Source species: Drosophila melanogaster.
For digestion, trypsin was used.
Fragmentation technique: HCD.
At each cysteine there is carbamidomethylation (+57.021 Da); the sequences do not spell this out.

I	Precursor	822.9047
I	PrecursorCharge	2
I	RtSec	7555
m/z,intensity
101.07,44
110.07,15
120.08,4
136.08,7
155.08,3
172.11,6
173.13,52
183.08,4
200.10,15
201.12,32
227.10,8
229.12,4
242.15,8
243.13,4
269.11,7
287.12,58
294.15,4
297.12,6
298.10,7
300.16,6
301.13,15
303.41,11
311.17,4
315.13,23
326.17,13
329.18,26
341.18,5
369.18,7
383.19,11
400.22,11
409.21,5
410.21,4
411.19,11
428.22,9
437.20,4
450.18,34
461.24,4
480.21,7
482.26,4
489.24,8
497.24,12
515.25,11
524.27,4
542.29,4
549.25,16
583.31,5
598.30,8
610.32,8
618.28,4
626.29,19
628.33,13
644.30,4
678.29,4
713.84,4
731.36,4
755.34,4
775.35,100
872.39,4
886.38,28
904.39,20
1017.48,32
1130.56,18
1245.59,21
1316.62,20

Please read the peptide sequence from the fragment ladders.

The precursor's neutral mass is 1643.795 Da, given m/z 822.9047 and charge 2+.

Reading the y ions from the C-terminus, with water plus a proton (19.018) as the start:
y2 287.12: +268.10 = possibly H + M (order not shown)
y3 450.18: +163.06 = Y
y4 549.25: +99.07 = V
y5 678.29: +129.04 = E
y6 775.35: +97.06 = P
y7 904.39: +129.04 = E
y8 1017.48: +113.09 = L/I
y9 1130.56: +113.08 = L/I
y10 1245.59: +115.03 = D
y11 1316.62: +71.03 = A
What is left from the last y ion to MH+: 328.18 = an unresolved gap

b ladder from the N-terminus, baseline proton = 1.007:
b2 201.12: +200.11 = possibly L/I + S, or T + V (order not shown)
b3 329.18: +128.06 = Q
b4 400.22: +71.04 = A
b5 515.25: +115.03 = D
b6 628.33: +113.08 = L/I

So far the sequence reads [gap 200.11]QADLLEPEVY[gap 268.10], with masses in place of the unread parts. L = Leu or Ile.

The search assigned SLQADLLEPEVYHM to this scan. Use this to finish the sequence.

SL accounts for the 200.11 gap (calc. 200.116).
HM accounts for the 268.10 gap (calc. 268.099).
The whole peptide comes to 1643.787 Da, against 1643.795 measured.

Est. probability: 99%
Labelled peaks: 775.35: y6 | 287.12: y2 | 173.13: a2 | 101.07: immonium Q | 450.18: y3 | 1017.48: y8 | 201.12: b2 | 886.38: y7-H2O | 329.18: b3 | 315.13: internal-QAD | 1245.59: y10 | 904.39: y7 | 1316.62: y11 | 626.29: internal-PEVYH | 1130.56: y9 | 549.25: y4 | 200.10: internal-QA | 301.13: internal-YH | 110.07: immonium H | 326.17: internal-PEV | 628.33: b6 | 497.24: b5-H2O | 383.19: b4-NH3 | 515.25: b5 | 400.22: b4 | 428.22: internal-LQAD | 227.10: internal-EP | 489.24: internal-PEVY | 242.15: internal-LQ | 610.32: b6-H2O | 269.11: y2-H2O | 136.08: immonium Y | 172.11: internal-QA-CO | 300.16: internal-ADL | 311.17: b3-H2O | 243.13: internal-LE | 678.29: y5 | 229.12: internal-DL | 713.84: y12-H2O++